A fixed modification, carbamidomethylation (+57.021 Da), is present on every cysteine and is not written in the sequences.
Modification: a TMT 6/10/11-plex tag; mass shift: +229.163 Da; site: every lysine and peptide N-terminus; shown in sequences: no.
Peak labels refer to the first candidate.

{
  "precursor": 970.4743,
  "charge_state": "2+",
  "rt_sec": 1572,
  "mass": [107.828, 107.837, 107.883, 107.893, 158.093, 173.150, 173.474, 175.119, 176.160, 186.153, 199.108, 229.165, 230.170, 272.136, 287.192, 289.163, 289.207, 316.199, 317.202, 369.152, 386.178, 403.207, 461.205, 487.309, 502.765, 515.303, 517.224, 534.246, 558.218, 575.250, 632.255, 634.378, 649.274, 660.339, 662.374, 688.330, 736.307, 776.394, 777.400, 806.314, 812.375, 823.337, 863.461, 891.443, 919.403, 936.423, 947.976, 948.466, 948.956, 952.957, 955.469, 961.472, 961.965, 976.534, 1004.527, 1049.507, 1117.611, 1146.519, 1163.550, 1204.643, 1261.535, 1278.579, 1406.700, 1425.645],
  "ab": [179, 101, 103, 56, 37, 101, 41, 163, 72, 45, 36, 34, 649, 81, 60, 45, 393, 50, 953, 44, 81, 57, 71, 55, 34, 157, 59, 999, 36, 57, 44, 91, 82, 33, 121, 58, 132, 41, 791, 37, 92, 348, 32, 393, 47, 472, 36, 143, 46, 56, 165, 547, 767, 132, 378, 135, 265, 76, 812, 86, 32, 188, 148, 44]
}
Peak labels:
| m/z | ion |
|---|---|
| 175.119 | y_1 |
| 289.163 | y_2 |
| 403.207 | y_3 |
| 534.246 | y_4 |
| 649.274 | y_5 |
| 736.307 | y_6 |
| 823.337 | y_7 |
| 936.423 | y_8 |
| 1049.507 | y_9 |
| 1163.550 | y_10 |
| 1278.579 | y_11 |
| 1425.645 | y_12 |
| 812.375 | y_14++ |
| 317.202 | b_1 |
| 515.303 | b_3 |
| 662.374 | b_4 |
| 777.400 | b_5 |
| 891.443 | b_6 |
| 1004.527 | b_7 |
| 1117.611 | b_8 |
| 1204.643 | b_9 |
| 1406.700 | b_11 |
| 158.093 | y_1-NH3 |
| 272.136 | y_2-NH3 |
| 386.178 | y_3-NH3 |
| 517.224 | y_4-NH3 |
| 806.314 | y_7-NH3 |
| 919.403 | y_8-NH3 |
| 1146.519 | y_10-NH3 |
| 289.207 | a_1 |
| 487.309 | a_3 |
| 634.378 | a_4 |
| 976.534 | a_7 |
| 961.472 | prec-H2O++ |
| 961.965 | prec-NH3++ |
| 199.108 | internal PT |
| 461.205 | internal PTFD |
| 575.250 | internal PTFDN |
| 688.330 | internal PTFDNI |
| 230.170 | tag ion |
Peptide: SPTFDNILSSDMNNR (secure, 99%)
PTMs: only the fixed ones
Elemental formula: C78[13C]4H131N22[15N]O29S
Calculated monoisotopic mass: 1938.9308 Da
Precursor error: +1.7 ppm
Backbone bonds with an ion: 13 of 14
Neutral mass: 1938.934 Da
Order taken from the database: P2-T3

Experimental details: organism=Chlamydomonas reinhardtii. The sample: material: extracellular vesicles from culture medium. Digestion was done with trypsin. How were the spectra acquired? On Orbitrap Fusion, using HCD.